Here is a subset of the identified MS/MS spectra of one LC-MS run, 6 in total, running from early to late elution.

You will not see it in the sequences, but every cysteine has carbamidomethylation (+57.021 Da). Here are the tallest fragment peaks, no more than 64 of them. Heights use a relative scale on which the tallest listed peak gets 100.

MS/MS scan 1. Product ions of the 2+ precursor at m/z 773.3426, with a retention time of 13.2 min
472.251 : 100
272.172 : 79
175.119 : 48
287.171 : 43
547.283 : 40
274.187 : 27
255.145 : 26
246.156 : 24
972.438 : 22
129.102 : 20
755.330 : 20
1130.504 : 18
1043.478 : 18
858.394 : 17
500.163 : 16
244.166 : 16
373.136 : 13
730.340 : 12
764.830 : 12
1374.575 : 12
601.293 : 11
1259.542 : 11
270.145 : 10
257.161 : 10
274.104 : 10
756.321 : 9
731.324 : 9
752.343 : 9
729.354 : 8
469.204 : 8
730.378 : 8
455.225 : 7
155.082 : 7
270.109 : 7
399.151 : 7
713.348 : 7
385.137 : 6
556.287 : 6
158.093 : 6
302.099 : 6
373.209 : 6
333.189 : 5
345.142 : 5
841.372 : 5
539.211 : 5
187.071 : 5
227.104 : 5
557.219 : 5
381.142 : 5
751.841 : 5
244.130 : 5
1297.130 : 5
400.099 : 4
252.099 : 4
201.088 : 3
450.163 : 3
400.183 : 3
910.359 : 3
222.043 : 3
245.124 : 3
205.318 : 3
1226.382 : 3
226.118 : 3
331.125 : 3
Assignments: y1 +R at 175.119, y2 +A at 246.156, y4 +PE at 472.251, y5 +E at 601.293, y6 +E at 730.340, y7 +Q at 858.394, y8 +N at 972.438, y9 +A at 1043.478, y10 +S at 1130.504, y11 +E at 1259.542, y12 +D at 1374.575, y1-NH3 at 158.093, y4-NH3 at 455.225, y7-NH3 at 841.372, b2-NH3 at 270.109, b3-NH3 at 399.151, b5-NH3 at 557.219, precursor-NH3++ at 764.830, int EA at 201.088, int EP at 227.104
Peptide: [+43.0058]-KDESANQEEPEAR, very strong, 99%
PTMs: carbamylation on the N-terminus
Residues the ladder does not order: P10-E11

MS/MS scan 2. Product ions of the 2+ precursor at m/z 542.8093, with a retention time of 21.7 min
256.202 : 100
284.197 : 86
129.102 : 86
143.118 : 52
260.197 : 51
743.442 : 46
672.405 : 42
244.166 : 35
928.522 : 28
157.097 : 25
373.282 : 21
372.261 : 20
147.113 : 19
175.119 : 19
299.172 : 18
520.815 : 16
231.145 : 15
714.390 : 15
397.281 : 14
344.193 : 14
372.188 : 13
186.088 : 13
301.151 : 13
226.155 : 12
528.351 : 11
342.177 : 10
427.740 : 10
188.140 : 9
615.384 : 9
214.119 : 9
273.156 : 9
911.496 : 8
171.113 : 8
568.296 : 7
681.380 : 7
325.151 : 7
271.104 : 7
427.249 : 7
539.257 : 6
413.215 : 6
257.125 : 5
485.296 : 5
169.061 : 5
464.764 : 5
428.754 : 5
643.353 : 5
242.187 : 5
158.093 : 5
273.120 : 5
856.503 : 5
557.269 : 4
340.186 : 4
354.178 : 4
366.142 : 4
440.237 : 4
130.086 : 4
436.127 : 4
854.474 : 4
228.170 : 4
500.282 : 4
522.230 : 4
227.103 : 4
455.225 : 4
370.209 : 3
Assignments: y1 +K at 147.113, y2 +P at 244.166, y3 +K at 372.261, y5 +GV at 528.351, y6 +S at 615.384, y7 +G at 672.405, y8 +A at 743.442, y10 +GQ at 928.522, y10++ at 464.764, b1 +[+43.0058]-L at 157.097, b2 +G at 214.119, b3 +Q at 342.177, b4 +A at 413.215, b6 +GS at 557.269, y1-NH3 at 130.086, y2-H2O at 226.155, y9-NH3 at 854.474, y9-H2O++ at 427.249, y9-NH3++ at 427.740, y10-NH3 at 911.496, b3-NH3 at 325.151, b6-H2O at 539.257, a1 at 129.102, int GQA at 257.125, int AGSG at 273.120, int GSGV at 301.151
Peptide: [+43.0058]-LGQAGSGVKPK, very strong, 99%
PTMs: carbamylation on the N-terminus
Residues the ladder does not order: G7-V8

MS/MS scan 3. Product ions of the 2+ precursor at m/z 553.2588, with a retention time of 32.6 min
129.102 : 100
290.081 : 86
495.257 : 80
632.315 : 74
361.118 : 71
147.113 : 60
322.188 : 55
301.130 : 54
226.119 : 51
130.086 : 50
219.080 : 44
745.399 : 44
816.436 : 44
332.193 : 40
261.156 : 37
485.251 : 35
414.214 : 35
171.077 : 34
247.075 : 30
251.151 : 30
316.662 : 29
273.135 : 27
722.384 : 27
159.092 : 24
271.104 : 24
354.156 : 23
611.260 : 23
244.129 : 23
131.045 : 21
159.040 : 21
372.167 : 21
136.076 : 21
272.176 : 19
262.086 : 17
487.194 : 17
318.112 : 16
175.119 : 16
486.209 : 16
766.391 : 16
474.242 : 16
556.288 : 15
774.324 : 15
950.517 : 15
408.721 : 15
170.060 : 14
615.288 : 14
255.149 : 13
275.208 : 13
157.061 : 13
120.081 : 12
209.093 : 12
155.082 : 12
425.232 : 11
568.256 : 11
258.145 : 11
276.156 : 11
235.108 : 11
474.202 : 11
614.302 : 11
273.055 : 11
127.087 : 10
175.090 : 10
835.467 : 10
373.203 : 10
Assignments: y1 +K at 147.113, y2 +N at 261.156, y3 +A at 332.193, y4 +Y at 495.257, y5 +H at 632.315, y5++ at 316.662, y6 +L at 745.399, y6++ at 373.203, y7 +A at 816.436, y7++ at 408.721, y8++ +M at 474.242, b1 +[+43.0058]-D at 159.040, b2 +M at 290.081, b3 +A at 361.118, b4 +L at 474.202, b5 +H at 611.260, b6 +Y at 774.324, y1-H2O at 129.102, y1-NH3 at 130.086, y2-NH3 at 244.129, y5-NH3 at 615.288, a1 at 131.045, a2 at 262.086, int YA at 235.108, int LH at 251.151, int HY-CO at 273.135, int HY at 301.130, int ALH at 322.188, int HYA at 372.167, int LHY at 414.214, int ALHY at 485.251, int HYAN at 486.209, imm(Y) at 136.076
Peptide: [+43.0058]-DMALHYANK, very strong, 99%
PTMs: carbamylation on the N-terminus
Residues the ladder does not order: none

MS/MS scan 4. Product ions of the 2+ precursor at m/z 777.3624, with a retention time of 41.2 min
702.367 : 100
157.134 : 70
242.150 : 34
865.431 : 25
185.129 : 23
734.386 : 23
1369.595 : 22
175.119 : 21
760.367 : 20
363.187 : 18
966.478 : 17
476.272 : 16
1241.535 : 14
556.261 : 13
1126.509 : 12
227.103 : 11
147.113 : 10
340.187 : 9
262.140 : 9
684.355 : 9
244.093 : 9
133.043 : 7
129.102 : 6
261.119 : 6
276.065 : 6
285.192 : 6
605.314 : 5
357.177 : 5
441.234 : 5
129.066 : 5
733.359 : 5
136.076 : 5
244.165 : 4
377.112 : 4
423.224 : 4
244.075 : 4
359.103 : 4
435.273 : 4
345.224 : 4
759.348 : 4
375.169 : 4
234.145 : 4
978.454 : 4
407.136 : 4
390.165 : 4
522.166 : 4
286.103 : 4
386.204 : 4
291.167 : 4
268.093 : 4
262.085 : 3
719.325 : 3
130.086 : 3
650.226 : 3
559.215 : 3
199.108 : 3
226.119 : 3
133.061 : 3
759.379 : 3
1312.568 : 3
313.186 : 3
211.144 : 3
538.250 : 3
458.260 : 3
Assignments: y1 +K at 147.113, y2 +D at 262.140, y3 +T at 363.187, y4 +L at 476.272, y5 +E at 605.314, y6 +P at 702.367, y7 +Y at 865.431, y8 +T at 966.478, y9 +C at 1126.509, y10 +D at 1241.535, y11 +A at 1312.568, y12 +G at 1369.595, b2 +AI at 185.129, b3 +G at 242.150, b4 +A at 313.186, y1-H2O at 129.102, y1-NH3 at 130.086, y4-H2O at 458.260, y6-H2O at 684.355, a2 at 157.134, a4 at 285.192, int GA at 129.066, int PE-CO at 199.108, int PE at 227.103, int CT-H2O at 244.075, int GAD at 244.093, int CT at 262.085, int DC at 276.065, int PEL at 340.187, int IGAD at 357.177, int DCT-H2O at 359.103, int DCT at 377.112, int YPE at 390.165, int PELT at 441.234, int PELTD at 556.261, imm(C(cam)) at 133.043, imm(Y) at 136.076
Peptide: AIGADCTYPELTDK, very strong, 99%
PTMs: only the fixed ones
Residues the ladder does not order: A1-I2

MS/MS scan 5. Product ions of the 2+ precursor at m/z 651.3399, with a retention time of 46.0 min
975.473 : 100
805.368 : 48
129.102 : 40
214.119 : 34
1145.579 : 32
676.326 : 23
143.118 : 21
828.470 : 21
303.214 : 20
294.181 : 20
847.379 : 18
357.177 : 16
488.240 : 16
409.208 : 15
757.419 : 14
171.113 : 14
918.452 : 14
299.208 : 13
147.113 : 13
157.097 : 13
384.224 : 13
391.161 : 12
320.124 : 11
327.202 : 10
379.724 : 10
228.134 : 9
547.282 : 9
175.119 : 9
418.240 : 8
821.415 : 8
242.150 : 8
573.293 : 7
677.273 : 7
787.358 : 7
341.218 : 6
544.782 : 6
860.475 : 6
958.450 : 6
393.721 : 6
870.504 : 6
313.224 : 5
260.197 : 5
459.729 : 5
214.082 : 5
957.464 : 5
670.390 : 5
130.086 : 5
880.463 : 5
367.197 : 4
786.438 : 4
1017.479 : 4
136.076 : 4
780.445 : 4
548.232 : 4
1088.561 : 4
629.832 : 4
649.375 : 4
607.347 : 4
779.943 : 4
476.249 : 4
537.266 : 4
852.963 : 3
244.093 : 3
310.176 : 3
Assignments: y1 +K at 147.113, y2 +R at 303.214, y3 +D at 418.240, y4 +E at 547.282, y5 +E at 676.326, y6 +E at 805.368, y7 +I at 918.452, y7++ at 459.729, y8 +G at 975.473, y8++ at 488.240, y9 +I at 1088.561, y9++ at 544.782, y10 +G at 1145.579, y10++ at 573.293, b1 +[+43.0058]-I at 157.097, b2 +G at 214.119, b3 +I at 327.202, b4 +G at 384.224, y1-NH3 at 130.086, y6-H2O at 787.358, y8-H2O at 957.464, y8-NH3 at 958.450, a1 at 129.102, a3 at 299.208, int GI-CO at 143.118, int GI at 171.113, int GIG at 228.134, int GIGI at 341.218
Peptide: [+43.0058]-IGIGIEEEDRK, very strong, 99%
PTMs: carbamylation on the N-terminus
Residues the ladder does not order: none

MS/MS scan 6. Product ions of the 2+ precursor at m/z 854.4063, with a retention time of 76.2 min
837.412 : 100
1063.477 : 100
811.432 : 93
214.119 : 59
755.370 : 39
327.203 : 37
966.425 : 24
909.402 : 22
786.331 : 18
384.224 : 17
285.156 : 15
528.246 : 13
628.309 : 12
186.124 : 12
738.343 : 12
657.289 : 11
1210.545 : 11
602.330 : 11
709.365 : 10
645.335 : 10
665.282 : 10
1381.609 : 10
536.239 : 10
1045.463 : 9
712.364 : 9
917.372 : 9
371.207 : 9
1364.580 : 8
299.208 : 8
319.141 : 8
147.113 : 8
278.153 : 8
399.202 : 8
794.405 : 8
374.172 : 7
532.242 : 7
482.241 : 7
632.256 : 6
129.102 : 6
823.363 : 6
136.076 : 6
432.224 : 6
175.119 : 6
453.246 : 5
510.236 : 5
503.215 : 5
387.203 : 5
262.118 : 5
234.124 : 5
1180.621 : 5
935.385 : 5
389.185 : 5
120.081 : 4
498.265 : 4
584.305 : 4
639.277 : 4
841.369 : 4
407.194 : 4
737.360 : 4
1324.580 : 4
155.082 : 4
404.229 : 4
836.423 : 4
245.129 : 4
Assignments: y1 +K at 147.113, y2 +M at 278.153, y3 +E at 407.194, y4 +E at 536.239, y5 +E at 665.282, y7 +PF at 909.402, y8 +G at 966.425, y9 +P at 1063.477, y9++ at 532.242, y10 +F at 1210.545, y11 +N at 1324.580, y12 +G at 1381.609, b2 +[+43.0058]-GL at 214.119, b3 +L at 327.203, b4 +G at 384.224, b5 +N at 498.265, b6 +F at 645.335, y1-H2O at 129.102, y3-H2O at 389.185, y9-H2O at 1045.463, y12-NH3 at 1364.580, b6-NH3 at 628.309, a2 at 186.124, a3 at 299.208, int PG at 155.082, int NF-CO at 234.124, int FP at 245.129, int NF at 262.118, int LGN at 285.156, int GNF at 319.141, int PFE at 374.172, int FPGP at 399.202, int LGNF at 432.224, int PFEE at 503.215, int PGPFE at 528.246, int PFEEE at 632.256, int PGPFEE at 657.289, imm(F) at 120.081
Peptide: [+43.0058]-GLLGNFPGPFEEEMK, very strong, 99%
PTMs: carbamylation on the N-terminus
Residues the ladder does not order: G1-L2, P9-F10

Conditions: The sample material stems from Homo sapiens. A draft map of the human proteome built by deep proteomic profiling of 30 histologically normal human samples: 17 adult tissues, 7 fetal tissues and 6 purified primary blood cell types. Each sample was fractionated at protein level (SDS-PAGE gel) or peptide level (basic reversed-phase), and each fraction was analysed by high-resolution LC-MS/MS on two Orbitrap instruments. Sample conditions: clinical group: histologically normal; time: adult; material: CD4+ T cells; extract: basic reversed-phase peptide fractionation; method: basic reversed-phase fractionation, LTQ Orbitrap Elite; fraction: 19. Tandem mass spectra were obtained by HCD.